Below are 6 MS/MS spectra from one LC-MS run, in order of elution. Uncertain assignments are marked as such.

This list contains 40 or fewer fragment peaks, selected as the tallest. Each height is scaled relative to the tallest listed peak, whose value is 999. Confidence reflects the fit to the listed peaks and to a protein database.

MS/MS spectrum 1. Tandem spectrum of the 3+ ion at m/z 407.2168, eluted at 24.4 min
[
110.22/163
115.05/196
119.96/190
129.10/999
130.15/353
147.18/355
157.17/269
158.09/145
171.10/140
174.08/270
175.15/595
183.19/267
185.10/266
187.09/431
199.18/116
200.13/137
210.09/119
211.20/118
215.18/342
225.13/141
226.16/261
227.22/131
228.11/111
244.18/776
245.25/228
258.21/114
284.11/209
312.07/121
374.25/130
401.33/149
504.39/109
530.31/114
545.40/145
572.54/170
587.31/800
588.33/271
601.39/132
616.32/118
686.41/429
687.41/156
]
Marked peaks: no assignments
Possible peptides: not identified

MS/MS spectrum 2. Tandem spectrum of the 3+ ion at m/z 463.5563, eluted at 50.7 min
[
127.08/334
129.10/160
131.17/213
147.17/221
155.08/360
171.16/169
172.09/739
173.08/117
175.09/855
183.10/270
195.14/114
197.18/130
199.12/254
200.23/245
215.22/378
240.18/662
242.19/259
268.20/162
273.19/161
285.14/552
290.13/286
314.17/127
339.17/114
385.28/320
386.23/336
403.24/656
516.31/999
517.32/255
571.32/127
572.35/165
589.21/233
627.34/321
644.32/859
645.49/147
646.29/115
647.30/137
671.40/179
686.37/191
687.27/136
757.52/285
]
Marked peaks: no assignments
Possible peptides: unidentified

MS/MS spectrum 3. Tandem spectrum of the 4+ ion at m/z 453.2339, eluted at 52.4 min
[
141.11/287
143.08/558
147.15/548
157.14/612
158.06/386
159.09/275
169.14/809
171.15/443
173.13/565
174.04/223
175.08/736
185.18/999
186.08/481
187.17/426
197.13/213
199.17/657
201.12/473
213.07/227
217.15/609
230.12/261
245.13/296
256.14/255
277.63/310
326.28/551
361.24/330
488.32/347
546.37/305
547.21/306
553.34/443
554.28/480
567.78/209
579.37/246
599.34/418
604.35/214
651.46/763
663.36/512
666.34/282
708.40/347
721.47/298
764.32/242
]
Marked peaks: no assignments
Possible peptides: unidentified

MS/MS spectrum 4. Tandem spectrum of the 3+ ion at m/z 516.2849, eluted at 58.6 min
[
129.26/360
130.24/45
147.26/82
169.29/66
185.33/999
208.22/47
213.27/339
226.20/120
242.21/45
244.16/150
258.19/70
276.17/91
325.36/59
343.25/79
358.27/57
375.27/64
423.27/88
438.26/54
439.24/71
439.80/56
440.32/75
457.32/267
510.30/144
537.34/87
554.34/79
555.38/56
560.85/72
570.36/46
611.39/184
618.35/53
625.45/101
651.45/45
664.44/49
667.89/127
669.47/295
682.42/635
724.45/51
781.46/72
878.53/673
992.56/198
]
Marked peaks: no assignments
Possible peptides: no reliable match

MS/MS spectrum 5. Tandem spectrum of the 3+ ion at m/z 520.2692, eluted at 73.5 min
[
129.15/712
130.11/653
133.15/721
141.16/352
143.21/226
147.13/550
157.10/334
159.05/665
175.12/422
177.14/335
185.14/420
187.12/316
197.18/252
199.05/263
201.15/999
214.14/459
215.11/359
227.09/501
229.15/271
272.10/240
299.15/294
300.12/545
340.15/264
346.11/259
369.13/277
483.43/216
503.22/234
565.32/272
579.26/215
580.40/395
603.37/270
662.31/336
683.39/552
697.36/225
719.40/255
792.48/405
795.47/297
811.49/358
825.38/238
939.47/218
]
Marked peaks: no assignments
Possible peptides: no peptide assigned

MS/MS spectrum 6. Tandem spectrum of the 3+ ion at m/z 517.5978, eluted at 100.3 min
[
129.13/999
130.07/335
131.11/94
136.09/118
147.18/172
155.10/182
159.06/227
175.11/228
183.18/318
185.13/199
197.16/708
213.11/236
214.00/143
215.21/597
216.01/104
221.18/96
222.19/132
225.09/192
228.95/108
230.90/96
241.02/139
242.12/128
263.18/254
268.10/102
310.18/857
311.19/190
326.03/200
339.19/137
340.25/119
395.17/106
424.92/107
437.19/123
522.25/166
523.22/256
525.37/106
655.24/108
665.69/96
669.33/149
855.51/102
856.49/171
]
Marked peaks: 129.13 [y1-H2O]; 136.09 [Y immonium]; 147.18 [y1]; 159.06 [W immonium]; 213.11 [y3^2]; 215.21 [a2]; 225.09 [b2-H2O]; 310.18 [y2]; 437.19 [b4-H2O or y10^3]; 522.25 [y4]; 655.24 [y10^2]; 669.33 [y5]; 855.51 [y6]
Possible peptides:
1) EIDPIKWFPDYK (probable)
Calculated mass: 1549.7817 Da | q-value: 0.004 | Protein: Uncharacterized protein (AB1Y20_003966, A0AB34J8I8) | Residues the ladder does not order: E1-I2, D3-K6

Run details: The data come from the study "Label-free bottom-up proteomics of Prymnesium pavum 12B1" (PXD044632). Organism: Prymnesium parvum. Sample conditions: strain: 12B1; material: lyophilized cell pellet; extract: tryptic peptides (urea/SDS lysate). Digestion: trypsin. Spectra were recorded on Orbitrap Fusion using HCD fragmentation. Fragments were measured at unit resolution, so match them within 0.5 m/z.